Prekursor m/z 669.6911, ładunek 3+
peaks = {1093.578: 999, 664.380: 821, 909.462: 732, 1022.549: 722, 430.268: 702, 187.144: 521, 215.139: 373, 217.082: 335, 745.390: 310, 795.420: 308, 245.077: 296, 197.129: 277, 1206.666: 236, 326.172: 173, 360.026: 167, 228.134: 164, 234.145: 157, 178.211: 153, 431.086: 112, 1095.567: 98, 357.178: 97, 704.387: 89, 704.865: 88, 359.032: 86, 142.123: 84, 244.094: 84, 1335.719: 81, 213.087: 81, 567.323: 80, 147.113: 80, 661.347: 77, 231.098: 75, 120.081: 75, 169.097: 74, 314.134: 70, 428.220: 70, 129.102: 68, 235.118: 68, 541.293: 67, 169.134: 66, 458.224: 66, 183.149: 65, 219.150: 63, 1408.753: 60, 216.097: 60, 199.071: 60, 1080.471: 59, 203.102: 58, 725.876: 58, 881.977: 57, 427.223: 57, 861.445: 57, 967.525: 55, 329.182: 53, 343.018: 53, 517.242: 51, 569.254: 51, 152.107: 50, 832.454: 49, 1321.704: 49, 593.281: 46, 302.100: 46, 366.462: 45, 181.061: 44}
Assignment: LTETLNELALNMPHPVSK
How sure: 0.99
Molecular formula: C88H147N23O28S | Calculated mass: 2006.0507 Da | Precursor error: +0.4 ppm | Intensity explained: 69% | Bond coverage: 13 of 17 | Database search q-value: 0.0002 | Measured neutral mass: 2006.051 Da
Fragment assignments: y(1) 147.11, y(2) 234.15, y(4) 430.27, y(5) 567.32, y(6) 664.38, y(7) 795.42, y(8) 909.46, y(9) 1022.55, y(10) 1093.58, y(11) 1206.67, y(12) 1335.72, y(15)++ 832.45, b(2) 215.14, y(1)-H2O 129.10, b(2)-H2O 197.13, b(3)-H2O 326.17, b(4)-H2O 427.22, b(9)-H2O 967.53, a(2) 187.14, internal-TE-CO 203.10, internal-TE-H2O 213.09, internal-NE-CO 216.10, internal-LN 228.13, internal-TE 231.10, internal-PH 235.12, internal-NE 244.09, internal-TLN 329.18, internal-LNE 357.18, internal-ETLN 458.22

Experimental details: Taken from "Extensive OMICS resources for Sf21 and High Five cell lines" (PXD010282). The study covers Spodoptera frugiperda and Trichoplusia ni. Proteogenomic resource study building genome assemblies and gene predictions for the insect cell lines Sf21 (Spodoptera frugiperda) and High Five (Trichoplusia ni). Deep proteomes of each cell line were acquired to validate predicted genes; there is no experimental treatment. Sample conditions: strain: High Five; material: cells; extract: tryptic peptides, high pH reversed-phase prefractionated; method: MaxQuant Andromeda peak list, HCD FTMS. Protease for the digest: trypsin. Processing: isotope clusters collapsed and converted to charge 1; other peaks left as measured.